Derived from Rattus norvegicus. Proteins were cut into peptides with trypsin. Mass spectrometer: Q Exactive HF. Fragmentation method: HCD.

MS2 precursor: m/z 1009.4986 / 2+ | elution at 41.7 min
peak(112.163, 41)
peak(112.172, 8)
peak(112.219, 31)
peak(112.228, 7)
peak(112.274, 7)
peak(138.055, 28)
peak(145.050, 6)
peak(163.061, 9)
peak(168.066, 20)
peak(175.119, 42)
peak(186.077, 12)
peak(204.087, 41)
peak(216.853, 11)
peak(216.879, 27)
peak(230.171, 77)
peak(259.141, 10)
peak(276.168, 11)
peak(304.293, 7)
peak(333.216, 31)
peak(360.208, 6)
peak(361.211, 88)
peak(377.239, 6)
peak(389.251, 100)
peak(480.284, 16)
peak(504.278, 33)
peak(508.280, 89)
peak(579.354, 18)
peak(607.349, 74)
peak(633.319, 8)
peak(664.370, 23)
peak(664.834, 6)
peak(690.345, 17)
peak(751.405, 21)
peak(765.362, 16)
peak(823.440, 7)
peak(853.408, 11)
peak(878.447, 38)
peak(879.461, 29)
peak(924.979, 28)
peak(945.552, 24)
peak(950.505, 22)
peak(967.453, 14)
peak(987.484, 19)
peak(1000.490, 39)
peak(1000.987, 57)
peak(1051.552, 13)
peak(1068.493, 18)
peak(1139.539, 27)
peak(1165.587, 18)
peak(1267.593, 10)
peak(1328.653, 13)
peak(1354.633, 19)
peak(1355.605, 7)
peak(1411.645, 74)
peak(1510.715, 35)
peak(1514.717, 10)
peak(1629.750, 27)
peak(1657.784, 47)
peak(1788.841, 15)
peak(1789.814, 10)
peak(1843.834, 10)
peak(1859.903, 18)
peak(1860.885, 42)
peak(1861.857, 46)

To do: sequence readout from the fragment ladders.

The precursor ion (m/z 1009.4986, charge 2+) has a neutral mass of 2016.983 Da.

Series: y; read from: C-terminus; start: water plus a proton (19.018):
y1 175.119: +156.101 = R
y2 276.168: +101.049 = T
y3 389.251: +113.083 = L/I
y4 504.278: +115.027 = D
y5 633.319: +129.041 = E
y6 690.345: +57.026 = G
y7 853.408: +163.063 = Y
y8 967.453: +114.045 = N
y9 1068.493: +101.040 = T
y10 1139.539: +71.046 = A
y11 1267.593: +128.054 = Q
y12 1354.633: +87.040 = S
y13 1411.645: +57.012 = G
y14 1510.715: +99.070 = V
y15 1657.784: +147.069 = F
Between the last y ion and the whole peptide (MH+): 360.21 = M with the terminal +229.16

The b-ion series, read from the N-terminus, with a start of 1.007 (one proton):
b1 361.211: +360.204 = M with the terminal +229.16
b2 508.280: +147.069 = F
b3 607.349: +99.069 = V
b4 664.370: +57.021 = G
b5 751.405: +87.035 = S
b6 879.461: +128.056 = Q
b7 950.505: +71.044 = A
b8 1051.552: +101.047 = T
b9 1165.587: +114.035 = N
b10 1328.653: +163.066 = Y
b ion 1514.717: +186.064 = a mass that would fit W, or A + D, or E + G
b ion 1629.750: +115.033 = D
From the last b ion to the whole peptide (MH+ - H2O): 370.23 = unidentified residues

With a calculated mass of 2016.978 Da, [+229.1629]-MFVGSQATNYGEDLTR is the matched peptide. Note that the steps do not separate L from I.

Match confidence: 0.99
Fragment annotation:
  389.251 y3
  508.280 b2
  361.211 b1
  230.171 intact tag
  1411.645 y13
  607.349 b3
  1000.987 precursor-NH3++
  1657.784 y15
  175.119 y1
  1000.490 precursor-H2O++
  1510.715 y14
  504.278 y4
  333.216 a1
  879.461 b6
  1629.750 b13
  1139.539 y10
  664.370 b4
  950.505 b7
  751.405 b5
  1354.633 y12
  1068.493 y9
  579.354 a3
  1165.587 b9
  690.345 y6
  480.284 a2
  967.453 y8
  1328.653 b10
  1051.552 b8
  276.168 y2
  853.408 y7
  1514.717 b12
  259.141 y2-NH3
  1267.593 y11
  633.319 y5